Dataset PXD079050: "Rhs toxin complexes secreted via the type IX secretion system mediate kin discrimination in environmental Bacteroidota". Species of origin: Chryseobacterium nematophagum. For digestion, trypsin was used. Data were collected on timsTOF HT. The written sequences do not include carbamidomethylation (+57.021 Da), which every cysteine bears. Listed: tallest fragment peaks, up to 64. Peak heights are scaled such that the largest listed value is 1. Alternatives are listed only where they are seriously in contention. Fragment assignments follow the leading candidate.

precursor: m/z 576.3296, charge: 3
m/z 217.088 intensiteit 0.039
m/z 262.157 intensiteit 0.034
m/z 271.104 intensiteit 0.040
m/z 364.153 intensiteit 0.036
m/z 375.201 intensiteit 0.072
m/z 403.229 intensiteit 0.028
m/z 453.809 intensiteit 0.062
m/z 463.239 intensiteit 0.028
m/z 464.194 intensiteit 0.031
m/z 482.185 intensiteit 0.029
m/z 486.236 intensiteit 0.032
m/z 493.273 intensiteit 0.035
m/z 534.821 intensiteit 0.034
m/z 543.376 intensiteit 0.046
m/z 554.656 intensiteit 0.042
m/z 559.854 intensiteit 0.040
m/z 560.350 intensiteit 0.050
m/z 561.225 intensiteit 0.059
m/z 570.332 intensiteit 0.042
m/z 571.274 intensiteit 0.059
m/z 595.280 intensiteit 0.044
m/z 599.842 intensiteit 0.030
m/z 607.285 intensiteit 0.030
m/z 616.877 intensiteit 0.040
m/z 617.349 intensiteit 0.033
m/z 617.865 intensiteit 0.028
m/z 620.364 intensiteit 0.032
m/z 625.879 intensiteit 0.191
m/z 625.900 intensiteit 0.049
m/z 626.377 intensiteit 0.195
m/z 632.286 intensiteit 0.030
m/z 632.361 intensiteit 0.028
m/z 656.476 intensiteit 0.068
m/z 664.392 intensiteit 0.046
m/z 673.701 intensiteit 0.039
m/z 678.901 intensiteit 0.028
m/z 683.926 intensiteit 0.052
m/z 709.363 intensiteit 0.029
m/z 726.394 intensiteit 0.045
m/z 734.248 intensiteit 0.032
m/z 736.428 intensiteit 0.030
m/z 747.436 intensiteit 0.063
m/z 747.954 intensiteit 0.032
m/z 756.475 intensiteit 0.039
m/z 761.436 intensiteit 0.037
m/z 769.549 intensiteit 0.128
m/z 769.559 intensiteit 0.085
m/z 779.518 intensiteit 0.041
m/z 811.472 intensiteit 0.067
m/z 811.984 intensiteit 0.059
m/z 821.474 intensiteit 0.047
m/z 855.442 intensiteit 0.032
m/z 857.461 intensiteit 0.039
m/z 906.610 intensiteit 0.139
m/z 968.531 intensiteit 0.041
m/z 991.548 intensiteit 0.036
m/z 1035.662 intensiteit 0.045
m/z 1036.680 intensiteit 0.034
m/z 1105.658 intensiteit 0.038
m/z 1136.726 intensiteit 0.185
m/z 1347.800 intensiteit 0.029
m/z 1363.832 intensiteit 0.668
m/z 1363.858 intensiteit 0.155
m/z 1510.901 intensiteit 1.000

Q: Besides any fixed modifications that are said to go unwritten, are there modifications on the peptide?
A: None to report.

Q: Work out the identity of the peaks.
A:
- y13, 1510.901
- y12, 1363.832
- y11++ isotope, 626.377
- y11++, 625.879
- y10, 1136.726
- y8, 906.610
- y7, 769.559
- internal-FLN, 375.201
- y6, 656.476
- y14-H2O++, 811.472
- y13-NH3++, 747.436
- y8++, 453.809
- y10-NH3++, 560.350
- y5, 543.376
- y9, 1035.662
- parent-H2O+++, 570.332
- y10-H2O++, 559.854
- y11-H2O++, 616.877
- b3, 364.153

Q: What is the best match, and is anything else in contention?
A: SEFLNTEHLLLGIIK
Estimated confidence: very strong

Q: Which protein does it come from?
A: ATP-dependent Clp protease ATP-binding subunit (D1631_03040, A0A3M7LEQ3), residues 25 to 39.

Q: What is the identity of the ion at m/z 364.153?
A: mz=364.153; ion=b3; description=the first 3 residues (SEF), charge 1+

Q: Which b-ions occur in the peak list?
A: b3.